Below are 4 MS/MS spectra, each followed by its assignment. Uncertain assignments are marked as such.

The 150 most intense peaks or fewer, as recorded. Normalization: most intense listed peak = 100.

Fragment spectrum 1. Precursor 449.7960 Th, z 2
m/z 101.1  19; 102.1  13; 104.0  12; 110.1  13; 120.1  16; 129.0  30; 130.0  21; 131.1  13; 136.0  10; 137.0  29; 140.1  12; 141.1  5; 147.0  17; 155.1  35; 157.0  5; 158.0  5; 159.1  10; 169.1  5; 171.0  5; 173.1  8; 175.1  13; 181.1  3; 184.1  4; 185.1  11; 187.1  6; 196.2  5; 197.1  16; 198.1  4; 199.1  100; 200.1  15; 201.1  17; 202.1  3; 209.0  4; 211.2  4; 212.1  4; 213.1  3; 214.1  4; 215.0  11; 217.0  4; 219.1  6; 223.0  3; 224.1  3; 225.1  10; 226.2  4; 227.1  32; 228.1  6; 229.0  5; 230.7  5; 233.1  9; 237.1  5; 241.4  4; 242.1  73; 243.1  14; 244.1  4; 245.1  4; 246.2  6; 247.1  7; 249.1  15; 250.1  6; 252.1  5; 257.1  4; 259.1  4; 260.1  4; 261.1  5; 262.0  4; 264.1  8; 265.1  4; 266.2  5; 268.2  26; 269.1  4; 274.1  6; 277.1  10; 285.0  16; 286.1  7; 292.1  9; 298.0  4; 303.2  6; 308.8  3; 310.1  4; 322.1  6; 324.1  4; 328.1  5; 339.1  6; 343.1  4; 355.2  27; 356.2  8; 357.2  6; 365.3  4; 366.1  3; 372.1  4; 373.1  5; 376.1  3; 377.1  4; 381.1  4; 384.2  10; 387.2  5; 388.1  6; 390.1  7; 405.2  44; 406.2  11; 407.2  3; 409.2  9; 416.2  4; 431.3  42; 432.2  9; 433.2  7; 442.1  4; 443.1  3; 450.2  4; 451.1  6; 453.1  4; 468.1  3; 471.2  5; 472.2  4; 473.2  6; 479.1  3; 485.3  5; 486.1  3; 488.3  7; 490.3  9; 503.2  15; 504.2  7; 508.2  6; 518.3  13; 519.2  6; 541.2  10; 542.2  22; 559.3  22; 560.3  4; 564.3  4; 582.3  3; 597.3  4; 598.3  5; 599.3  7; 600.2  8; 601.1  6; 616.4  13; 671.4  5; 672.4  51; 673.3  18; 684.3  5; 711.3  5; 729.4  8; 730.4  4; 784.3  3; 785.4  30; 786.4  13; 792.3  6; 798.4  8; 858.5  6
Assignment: LIIGFISK(+8) (75%) / LLIQQRK (20%)
Assignments, taking the likeliest candidate: 120.1 (imm F) | 137.0 (y1-H2O) | 155.1 (y1) | 199.1 (a2) | 225.1 (y2-NH3) | 227.1 (b2) | 242.1 (y2) | 355.2 (y3) | 356.2 (y3 isotope) | 485.3 (y4-NH3) | 541.2 (y5-H2O) | 542.2 (y5-NH3) | 559.3 (y5) | 560.3 (y5 isotope) | 672.4 (y6) | 673.3 (y6 isotope) | 785.4 (y7) | 786.4 (y7 isotope)

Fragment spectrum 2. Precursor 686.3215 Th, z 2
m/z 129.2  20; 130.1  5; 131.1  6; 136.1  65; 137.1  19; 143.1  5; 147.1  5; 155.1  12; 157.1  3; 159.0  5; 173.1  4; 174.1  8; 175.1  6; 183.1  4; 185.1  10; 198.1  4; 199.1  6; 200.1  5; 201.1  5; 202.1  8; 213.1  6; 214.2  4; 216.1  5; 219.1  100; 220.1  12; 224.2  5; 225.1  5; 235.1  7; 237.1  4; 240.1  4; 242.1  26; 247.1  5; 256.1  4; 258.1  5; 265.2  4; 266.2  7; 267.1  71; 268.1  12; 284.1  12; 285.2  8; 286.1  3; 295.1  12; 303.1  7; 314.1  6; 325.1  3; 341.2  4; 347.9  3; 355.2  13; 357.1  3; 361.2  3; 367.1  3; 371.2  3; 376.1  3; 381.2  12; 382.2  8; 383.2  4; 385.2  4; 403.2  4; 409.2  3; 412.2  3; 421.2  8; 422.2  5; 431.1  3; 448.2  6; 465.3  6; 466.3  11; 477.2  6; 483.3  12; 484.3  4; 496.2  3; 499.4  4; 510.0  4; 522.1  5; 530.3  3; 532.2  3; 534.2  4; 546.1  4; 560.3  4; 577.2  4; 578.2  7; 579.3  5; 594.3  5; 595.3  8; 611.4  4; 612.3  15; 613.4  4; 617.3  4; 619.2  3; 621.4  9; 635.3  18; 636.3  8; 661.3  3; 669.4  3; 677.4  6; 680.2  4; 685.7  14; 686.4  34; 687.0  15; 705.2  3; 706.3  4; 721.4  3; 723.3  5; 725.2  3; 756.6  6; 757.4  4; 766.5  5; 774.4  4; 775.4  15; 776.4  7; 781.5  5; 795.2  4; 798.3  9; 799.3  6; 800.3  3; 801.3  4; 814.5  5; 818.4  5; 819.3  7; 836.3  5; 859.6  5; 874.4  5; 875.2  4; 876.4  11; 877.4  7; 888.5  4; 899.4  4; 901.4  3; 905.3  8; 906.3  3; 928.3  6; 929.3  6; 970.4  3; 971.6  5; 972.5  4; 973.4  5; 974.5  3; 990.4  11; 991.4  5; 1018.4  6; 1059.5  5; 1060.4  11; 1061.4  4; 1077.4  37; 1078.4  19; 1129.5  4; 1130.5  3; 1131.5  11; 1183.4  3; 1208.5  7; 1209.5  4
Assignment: YMSNTYEQLSK(+8) (99%)
Assignments: 155.1 (y1) | 242.1 (y2) | 267.1 (a2) | 295.1 (b2) | 355.2 (y3) | 382.2 (b3) | 465.3 (y4-H2O) | 466.3 (y4-NH3) | 483.3 (y4) | 484.3 (y4 isotope) | 496.2 (b4) | 594.3 (y5-H2O) | 595.3 (y5-NH3) | 612.3 (y5) | 613.4 (y5 isotope) | 775.4 (y6) | 776.4 (y6 isotope) | 876.4 (y7) | 877.4 (y7 isotope) | 990.4 (y8) | 991.4 (y8 isotope) | 1059.5 (y9-H2O) | 1060.4 (y9-NH3) | 1061.4 (y9-NH3 isotope) | 1077.4 (y9) | 1078.4 (y9 isotope)

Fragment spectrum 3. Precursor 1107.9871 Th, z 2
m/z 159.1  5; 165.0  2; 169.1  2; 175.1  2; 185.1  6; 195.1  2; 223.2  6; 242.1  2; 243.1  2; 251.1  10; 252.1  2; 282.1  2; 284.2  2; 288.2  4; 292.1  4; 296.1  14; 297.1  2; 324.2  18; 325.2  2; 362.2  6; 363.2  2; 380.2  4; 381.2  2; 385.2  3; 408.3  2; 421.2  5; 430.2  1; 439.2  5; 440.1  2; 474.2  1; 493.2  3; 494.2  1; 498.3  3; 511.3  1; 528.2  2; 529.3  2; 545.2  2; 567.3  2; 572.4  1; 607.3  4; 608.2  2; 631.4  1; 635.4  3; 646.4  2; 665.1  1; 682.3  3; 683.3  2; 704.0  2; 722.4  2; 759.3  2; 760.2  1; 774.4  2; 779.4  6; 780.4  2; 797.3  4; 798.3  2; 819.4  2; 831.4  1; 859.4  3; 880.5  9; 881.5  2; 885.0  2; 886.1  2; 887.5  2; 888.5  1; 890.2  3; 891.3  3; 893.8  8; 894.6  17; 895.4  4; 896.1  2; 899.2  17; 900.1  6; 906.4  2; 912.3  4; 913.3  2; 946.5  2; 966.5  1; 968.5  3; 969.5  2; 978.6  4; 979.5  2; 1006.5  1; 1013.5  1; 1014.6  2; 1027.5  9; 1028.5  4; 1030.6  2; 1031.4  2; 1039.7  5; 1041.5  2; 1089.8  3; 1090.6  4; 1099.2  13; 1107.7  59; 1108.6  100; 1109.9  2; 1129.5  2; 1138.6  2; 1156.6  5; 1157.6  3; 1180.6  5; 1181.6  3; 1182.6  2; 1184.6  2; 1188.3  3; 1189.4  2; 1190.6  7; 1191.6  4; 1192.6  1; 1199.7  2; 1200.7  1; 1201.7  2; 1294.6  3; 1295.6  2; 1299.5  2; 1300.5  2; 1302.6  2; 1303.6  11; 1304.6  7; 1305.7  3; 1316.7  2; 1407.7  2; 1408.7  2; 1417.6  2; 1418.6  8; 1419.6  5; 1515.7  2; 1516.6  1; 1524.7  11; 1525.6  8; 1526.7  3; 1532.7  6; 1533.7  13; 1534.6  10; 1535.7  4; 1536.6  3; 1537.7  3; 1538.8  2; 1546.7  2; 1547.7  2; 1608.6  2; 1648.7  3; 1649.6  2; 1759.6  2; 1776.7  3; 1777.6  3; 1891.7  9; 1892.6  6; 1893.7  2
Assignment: HWDQDDDFEFTGSHLTVR(+10) (99%)
Assignments: 159.1 (imm W) | 185.1 (y1) | 284.2 (y2) | 296.1 (a2) | 324.2 (b2) | 385.2 (y3) | 421.2 (b3-H2O) | 439.2 (b3) | 498.3 (y4) | 567.3 (b4) | 635.4 (y5) | 665.1 (b5-NH3) | 682.3 (b5) | 683.3 (b5 isotope) | 722.4 (y6) | 779.4 (y7) | 780.4 (y7 isotope) | 797.3 (b6) | 798.3 (b6 isotope) | 880.5 (y8) | 881.5 (y8 isotope) | 912.3 (b7) | 913.3 (b7 isotope) | 946.5 (y16^2+) | 966.5 (b16^2+) | 1027.5 (y9) | 1028.5 (y9 isotope) | 1031.4 (a8) | 1099.2 (parent-H2O^2+) | 1156.6 (y10) | 1157.6 (y10 isotope) | 1188.3 (b9) | 1189.4 (b9 isotope) | 1303.6 (y11) | 1304.6 (y11 isotope) | 1418.6 (y12) | 1515.7 (y13-H2O) | 1516.6 (y13-H2O isotope) | 1533.7 (y13) | 1534.6 (y13 isotope) | 1648.7 (y14) | 1649.6 (y14 isotope) | 1776.7 (y15) | 1777.6 (y15 isotope) | 1891.7 (y16) | 1892.6 (y16 isotope)

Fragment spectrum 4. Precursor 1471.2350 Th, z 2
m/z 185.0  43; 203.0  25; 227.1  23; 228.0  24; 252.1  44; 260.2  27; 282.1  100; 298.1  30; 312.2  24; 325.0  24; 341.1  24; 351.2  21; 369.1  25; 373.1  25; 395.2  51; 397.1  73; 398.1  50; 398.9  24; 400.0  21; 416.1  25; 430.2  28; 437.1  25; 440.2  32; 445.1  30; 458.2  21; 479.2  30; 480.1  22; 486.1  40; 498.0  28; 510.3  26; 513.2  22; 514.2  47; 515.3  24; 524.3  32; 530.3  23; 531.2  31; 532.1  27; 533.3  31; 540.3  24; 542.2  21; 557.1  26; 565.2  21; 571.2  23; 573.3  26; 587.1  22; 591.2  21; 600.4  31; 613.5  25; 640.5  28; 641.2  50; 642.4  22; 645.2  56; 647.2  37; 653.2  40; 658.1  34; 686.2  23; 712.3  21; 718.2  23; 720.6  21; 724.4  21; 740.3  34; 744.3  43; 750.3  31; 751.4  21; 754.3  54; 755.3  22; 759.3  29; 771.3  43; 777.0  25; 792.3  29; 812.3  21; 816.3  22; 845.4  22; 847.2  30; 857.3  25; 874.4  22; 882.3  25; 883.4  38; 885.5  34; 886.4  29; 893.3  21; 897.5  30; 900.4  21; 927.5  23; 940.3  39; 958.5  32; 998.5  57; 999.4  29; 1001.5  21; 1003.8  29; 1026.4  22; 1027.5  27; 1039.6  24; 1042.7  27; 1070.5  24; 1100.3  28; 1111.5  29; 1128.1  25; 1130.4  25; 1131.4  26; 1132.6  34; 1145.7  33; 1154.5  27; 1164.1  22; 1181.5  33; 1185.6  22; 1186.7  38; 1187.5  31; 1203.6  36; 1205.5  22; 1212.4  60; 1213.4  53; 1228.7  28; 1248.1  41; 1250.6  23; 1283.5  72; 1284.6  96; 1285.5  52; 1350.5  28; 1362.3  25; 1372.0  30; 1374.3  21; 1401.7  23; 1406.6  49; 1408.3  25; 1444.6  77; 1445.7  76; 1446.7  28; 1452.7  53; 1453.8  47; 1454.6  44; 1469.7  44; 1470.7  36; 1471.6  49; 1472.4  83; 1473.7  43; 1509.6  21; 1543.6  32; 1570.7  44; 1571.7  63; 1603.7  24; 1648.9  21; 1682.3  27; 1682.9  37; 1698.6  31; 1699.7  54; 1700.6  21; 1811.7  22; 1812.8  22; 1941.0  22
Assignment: VMVDSLVEQEIQTSVATLDETEELPR(+10) (99%)
Assignments: 185.0 (y1) | 203.0 (a2) | 282.1 (y2) | 312.2 (b3-H2O) | 395.2 (y3) | 445.1 (b4) | 514.2 (b5-H2O) | 524.3 (y4) | 645.2 (b6) | 653.2 (y5) | 744.3 (b7) | 754.3 (y6) | 755.3 (y6 isotope) | 845.4 (a8) | 883.4 (y7) | 998.5 (y8) | 999.4 (y8 isotope) | 1001.5 (b9) | 1111.5 (y9) | 1130.4 (b10) | 1205.5 (y21^2+) | 1212.4 (y10) | 1213.4 (y10 isotope) | 1283.5 (y11) | 1570.7 (y14) | 1698.6 (y15) | 1941.0 (y17)

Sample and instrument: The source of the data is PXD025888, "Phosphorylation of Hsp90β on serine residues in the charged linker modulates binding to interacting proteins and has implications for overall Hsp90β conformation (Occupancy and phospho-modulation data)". Taxonomy: Homo sapiens. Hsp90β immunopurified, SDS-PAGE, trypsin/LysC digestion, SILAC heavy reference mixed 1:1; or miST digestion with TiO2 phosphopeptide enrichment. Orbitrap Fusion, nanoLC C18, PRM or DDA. Instrument for these spectra: Orbitrap Fusion. The fragment scans are low resolution (about ±0.5 m/z).